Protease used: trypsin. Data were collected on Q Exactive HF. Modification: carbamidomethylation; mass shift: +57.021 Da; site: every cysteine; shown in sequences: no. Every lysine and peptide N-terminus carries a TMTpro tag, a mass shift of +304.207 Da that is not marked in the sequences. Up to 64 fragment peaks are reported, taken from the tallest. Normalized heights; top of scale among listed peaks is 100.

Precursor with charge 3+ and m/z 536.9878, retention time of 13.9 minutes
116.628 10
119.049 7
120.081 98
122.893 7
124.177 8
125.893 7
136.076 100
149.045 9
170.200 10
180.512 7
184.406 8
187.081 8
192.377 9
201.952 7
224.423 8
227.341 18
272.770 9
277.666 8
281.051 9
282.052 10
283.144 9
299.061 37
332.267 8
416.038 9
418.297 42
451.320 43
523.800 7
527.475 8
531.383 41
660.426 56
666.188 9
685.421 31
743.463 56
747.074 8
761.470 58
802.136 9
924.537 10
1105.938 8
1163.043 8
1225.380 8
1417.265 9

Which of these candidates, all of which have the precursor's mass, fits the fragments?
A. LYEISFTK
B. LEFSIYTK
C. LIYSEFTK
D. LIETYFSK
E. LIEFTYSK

Answer: D

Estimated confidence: 99%
Fragment annotation: 120.081 [immonium F]; 136.076 [immonium Y]; 418.297 [b1]; 451.320 [y1]; 531.383 [b2]; 660.426 [b3]; 685.421 [y3]; 743.463 [b4-H2O]; 761.470 [b4]; 924.537 [b5]